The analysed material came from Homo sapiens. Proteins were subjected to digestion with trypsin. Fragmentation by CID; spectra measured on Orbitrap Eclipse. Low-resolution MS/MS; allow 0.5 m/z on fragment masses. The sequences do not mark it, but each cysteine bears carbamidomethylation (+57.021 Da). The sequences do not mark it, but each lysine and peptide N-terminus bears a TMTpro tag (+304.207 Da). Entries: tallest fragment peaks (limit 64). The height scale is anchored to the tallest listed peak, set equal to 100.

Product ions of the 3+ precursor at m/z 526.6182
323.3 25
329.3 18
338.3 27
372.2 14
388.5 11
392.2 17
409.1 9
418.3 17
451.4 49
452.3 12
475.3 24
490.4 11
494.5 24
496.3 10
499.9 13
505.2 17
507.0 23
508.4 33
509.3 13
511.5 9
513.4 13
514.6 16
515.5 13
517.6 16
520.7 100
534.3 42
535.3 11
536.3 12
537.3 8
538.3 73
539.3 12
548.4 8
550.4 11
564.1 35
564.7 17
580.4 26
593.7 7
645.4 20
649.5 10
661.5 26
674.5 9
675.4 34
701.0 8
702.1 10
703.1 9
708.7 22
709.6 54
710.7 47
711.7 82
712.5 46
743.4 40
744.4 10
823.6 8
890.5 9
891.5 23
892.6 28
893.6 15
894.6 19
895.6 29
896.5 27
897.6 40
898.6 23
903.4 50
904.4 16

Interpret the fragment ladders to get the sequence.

The uncharged mass of the precursor at m/z 526.6182 (3+) is 1576.833 Da.

Start at 19.018 (water plus a proton) and follow the y series from the C-terminus:
y1 451.4: +432.4 = K(+304.21)
y2 538.3: +86.9 = S
y3 675.4: +137.1 = H
Step from the last y ion to MH+: 902.4 = an unresolved gap

b ladder from the N-terminus, baseline proton = 1.007:
b? 580.4: +579.4 = possibly C(+57.02) + D, or F + Q, or M(+15.99) + Q, after taking off the terminal +304.21 (order not shown)
b? 743.4: +163.0 = Y
b? 903.4: +160.0 = C(+57.02)
What remains between the final b ion and the whole peptide (MH+, less water)? 656.4 = an unresolved gap

The steps fix [579.4]YCHSK, where a mass stands for residues that they leave open.

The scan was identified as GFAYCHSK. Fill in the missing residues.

(+304.21)-GFA weighs 579.334, for the gap of 579.4.
Its calculated mass is 1576.832 Da, and the precursor gives 1576.833.

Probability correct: 99%
Peaks accounted for: y1 (451.4) | y2 (538.3) | y3 (675.4) | y4^2 (418.3) | y5^2 (499.9) | b3 (580.4) | b4 (743.4) | b4^2 (372.2) | b5 (903.4) | b7^2 (564.1) | y2 M+1 (539.3) | b4 M+1 (744.4) | b5 M+1 (904.4)